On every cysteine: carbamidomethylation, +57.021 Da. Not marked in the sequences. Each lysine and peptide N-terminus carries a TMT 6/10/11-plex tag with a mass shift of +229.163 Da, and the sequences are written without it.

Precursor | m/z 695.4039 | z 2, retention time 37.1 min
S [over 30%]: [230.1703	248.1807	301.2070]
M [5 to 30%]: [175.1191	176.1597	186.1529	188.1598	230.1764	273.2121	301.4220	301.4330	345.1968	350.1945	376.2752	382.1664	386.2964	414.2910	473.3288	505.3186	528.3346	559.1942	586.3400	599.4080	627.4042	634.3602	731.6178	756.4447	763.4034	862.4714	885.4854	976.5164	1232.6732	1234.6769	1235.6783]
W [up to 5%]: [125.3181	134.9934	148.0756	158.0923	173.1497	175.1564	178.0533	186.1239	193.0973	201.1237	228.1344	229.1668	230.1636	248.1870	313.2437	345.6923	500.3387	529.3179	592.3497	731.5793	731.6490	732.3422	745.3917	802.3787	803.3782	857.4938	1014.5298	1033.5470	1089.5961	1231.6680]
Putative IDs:
  AINVQ[+0.9840]EEK (prob. 0.99)
Mods: deamidation on Q5 | Chemical formula: C55[13C]8H106N12[15N]2O20 | Monoisotopic mass: 1388.7917 Da | Precursor mass error: +1.1 ppm | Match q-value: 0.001 | Stretches of unproven order: none
Peaks accounted for: 228.1344 (int IN), 230.1703 (tag ion), 273.2121 (a1), 301.2070 (b1), 376.2752 (y1), 386.2964 (a2), 414.2910 (b2), 500.3387 (a3), 505.3186 (y2), 528.3346 (b3), 599.4080 (a4), 627.4042 (b4), 634.3602 (y3), 745.3917 (y4-H2O), 756.4447 (b5), 763.4034 (y4), 857.4938 (a6), 862.4714 (y5), 885.4854 (b6), 976.5164 (y6), 1014.5298 (b7), 1089.5961 (y7)

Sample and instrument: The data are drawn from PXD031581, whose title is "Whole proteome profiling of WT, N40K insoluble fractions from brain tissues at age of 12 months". Sample species: Mus musculus. Sample details: run type: fraction series; material: hippocampus; time: 12 months of age; extract: RIPA-insoluble fraction (8 M urea, 2% SDS); tmt mix: wild type and N40K transgenic; fraction: 30. The proteins were cleaved with trypsin. For these measurements the instrument was Q Exactive HF and fragmentation was done by HCD.